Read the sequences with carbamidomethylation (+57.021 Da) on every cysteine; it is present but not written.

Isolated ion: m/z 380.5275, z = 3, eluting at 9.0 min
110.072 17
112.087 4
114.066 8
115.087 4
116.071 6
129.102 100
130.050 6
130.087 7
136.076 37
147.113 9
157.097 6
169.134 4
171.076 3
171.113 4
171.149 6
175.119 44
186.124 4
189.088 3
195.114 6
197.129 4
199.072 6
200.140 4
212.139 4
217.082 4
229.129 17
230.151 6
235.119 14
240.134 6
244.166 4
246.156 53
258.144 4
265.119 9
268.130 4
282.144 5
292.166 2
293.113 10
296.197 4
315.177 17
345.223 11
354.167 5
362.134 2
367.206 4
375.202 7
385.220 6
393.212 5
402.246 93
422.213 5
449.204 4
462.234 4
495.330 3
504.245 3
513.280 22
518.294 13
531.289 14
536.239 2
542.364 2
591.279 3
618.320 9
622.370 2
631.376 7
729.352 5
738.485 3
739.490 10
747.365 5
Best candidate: TKYESEGVAR - 99%
Error: -1.0 ppm; Intensity explained: 70%; Species: Apis mellifera; Measured neutral mass: 1138.561 Da
Fragment annotation:
ion	m/z
immonium R-NH3	112.087
GV-CO internal	129.102
immonium Y	136.076
GV internal	157.097
VA internal	171.113
y1+	175.119
ES-CO internal	189.088
ES-H2O internal	199.072
b2-H2O+	212.139
ES internal	217.082
y2-NH3+	229.129
b2+	230.151
y2+	246.156
YE-CO internal	265.119
KY internal	292.166
YE internal	293.113
y3+	345.223
b3-H2O+	375.202
y4-NH3+	385.220
b3+	393.212
y4+	402.246
b4-H2O+	504.245
y5-H2O+	513.280
y5+	531.289
b5-H2O+	591.279
y6+	618.320
y7-H2O+	729.352
y7+	747.365

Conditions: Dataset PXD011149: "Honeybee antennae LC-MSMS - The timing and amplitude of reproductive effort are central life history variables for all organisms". Species sampled: Apis mellifera. The protease used was trypsin. The experiment used Q Exactive as its mass spectrometer.